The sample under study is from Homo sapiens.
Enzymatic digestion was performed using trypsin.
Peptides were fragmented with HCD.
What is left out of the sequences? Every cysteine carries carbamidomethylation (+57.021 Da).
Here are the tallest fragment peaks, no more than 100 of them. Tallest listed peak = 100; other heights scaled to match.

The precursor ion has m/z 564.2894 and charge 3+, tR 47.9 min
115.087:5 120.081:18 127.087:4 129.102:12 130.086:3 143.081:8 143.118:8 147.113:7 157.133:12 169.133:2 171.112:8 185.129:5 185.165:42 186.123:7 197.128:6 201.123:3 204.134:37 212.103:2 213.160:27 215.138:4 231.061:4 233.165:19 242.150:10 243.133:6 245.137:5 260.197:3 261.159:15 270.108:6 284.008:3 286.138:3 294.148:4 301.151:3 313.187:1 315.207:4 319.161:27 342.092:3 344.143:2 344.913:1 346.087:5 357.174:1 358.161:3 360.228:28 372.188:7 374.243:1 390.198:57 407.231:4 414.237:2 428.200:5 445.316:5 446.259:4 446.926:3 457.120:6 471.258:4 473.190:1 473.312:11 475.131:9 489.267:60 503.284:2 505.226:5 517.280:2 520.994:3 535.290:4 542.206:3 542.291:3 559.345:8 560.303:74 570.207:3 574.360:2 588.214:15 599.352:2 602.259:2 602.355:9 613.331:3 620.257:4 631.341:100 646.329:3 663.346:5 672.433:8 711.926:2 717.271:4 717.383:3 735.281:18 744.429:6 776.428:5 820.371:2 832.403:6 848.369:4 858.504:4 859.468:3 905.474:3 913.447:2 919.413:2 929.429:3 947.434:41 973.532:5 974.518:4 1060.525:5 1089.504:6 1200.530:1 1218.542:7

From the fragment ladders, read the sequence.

The neutral mass is 1689.846 Da for the 3+ precursor at m/z 564.2894.

Take water plus a proton (19.018) as the start and read the y series from the C-terminus:
y1 147.113: +128.095 = K
y2 204.134: +57.021 = G
y3 319.161: +115.027 = D
y4 390.198: +71.037 = A
y5 489.267: +99.069 = V
y6 560.303: +71.036 = A
y7 631.341: +71.038 = A
y8 744.429: +113.088 = L/I
y? 1089.504: +345.075 = residues left unassigned
y? 1218.542: +129.038 = E
From the last y ion to the whole peptide (MH+): 472.31 = residues left unassigned

b ladder (N-terminus first), start = proton (1.007):
b2 213.160: +212.153 = a gap consistent with L/I + V
b3 360.228: +147.068 = F
b4 473.312: +113.084 = L/I
b5 602.355: +129.043 = E
b6 717.383: +115.028 = D
b7 832.403: +115.020 = D
b8 947.434: +115.031 = D
b9 1060.525: +113.091 = L/I

Partial sequence: [gap 212.153]FLEDDDLAAVADGK. I and L are not distinguished.

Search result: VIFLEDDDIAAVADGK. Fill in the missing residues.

212.153: VI, 212.152 by calculation
The whole peptide comes to 1689.846 Da, against 1689.846 measured.

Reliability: 99%
Peak labels: 147.113 = y1, 204.134 = y2, 319.161 = y3, 390.198 = y4, 489.267 = y5, 245.137 = y5²⁺, 560.303 = y6, 631.341 = y7, 744.429 = y8, 1089.504 = y11, 1218.542 = y12, 213.160 = b2, 360.228 = b3, 473.312 = b4, 602.355 = b5, 717.383 = b6, 832.403 = b7, 947.434 = b8, 1060.525 = b9, 129.102 = y1-H2O, 130.086 = y1-NH3, 186.123 = y2-H2O, 301.151 = y3-H2O, 372.188 = y4-H2O, 471.258 = y5-H2O, 542.291 = y6-H2O, 613.331 = y7-H2O, 1200.530 = y12-H2O, 929.429 = b8-H2O, 185.165 = a2, 445.316 = a4, 574.360 = a5, 115.087 = internal AA-CO, 143.081 = internal AA, 143.118 = internal AV-CO, 157.133 = internal IA-CO, 171.112 = internal AV, 185.129 = internal IA, 215.138 = internal LE-CO, 231.061 = internal DD, 233.165 = internal IF-CO, 242.150 = internal AAV, 243.133 = internal LE, 261.159 = internal IF, 286.138 = internal VAD, 313.187 = internal AAVA, 344.143 = internal DDI, 346.087 = internal DDD, 357.174 = internal AVAD, 358.161 = internal LED, 374.243 = internal IFL, 473.190 = internal LEDD, 475.131 = internal EDDD, 503.284 = internal IFLE, 505.226 = internal FLED, 120.081 = imm F